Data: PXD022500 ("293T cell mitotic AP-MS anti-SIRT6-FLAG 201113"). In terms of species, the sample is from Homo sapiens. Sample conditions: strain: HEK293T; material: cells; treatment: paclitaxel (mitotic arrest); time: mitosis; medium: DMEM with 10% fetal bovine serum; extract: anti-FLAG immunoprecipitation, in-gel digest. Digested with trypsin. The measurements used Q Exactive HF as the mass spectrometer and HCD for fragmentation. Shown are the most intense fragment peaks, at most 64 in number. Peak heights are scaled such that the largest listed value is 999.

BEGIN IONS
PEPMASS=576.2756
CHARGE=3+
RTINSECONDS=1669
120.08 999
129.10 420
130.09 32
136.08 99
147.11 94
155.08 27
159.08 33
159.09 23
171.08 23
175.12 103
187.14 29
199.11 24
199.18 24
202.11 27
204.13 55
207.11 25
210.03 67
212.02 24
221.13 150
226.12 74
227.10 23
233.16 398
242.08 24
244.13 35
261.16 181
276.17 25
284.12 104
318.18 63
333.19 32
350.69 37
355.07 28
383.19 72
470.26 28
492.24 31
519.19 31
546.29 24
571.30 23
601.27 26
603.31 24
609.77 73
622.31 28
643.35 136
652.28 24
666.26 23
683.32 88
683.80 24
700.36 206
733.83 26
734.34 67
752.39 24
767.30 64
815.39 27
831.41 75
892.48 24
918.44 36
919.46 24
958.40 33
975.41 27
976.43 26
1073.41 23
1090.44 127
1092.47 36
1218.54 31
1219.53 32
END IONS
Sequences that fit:
* FLTFKDC(cam)DPGE(cam)VNK [50%]
Precursor neutral mass: 1725.805 Da
Fragment ions: 147.11: y1 +K | 546.29: y4 +E(cam)VN | 603.31: y5 +G | 700.36: y6 +P | 350.69: y6(2+) | 815.39: y7 +D | 975.41: y8 +C(cam) | 1090.44: y9 +D | 1218.54: y10 +K | 609.77: y10(2+) | 261.16: b2 +FL | 752.39: b6 | 733.83: b12(2+) | 129.10: y1-H2O | 130.09: y1-NH3 | 244.13: y2-NH3 | 958.40: y8-NH3 | 1073.41: y9-NH3 | 601.27: y10-NH3(2+) | 233.16: a2 | 155.08: internal-PG | 276.17: internal-FK | 492.24: internal-TFKD | 519.19: internal-KDC(cam)D | 120.08: F immonium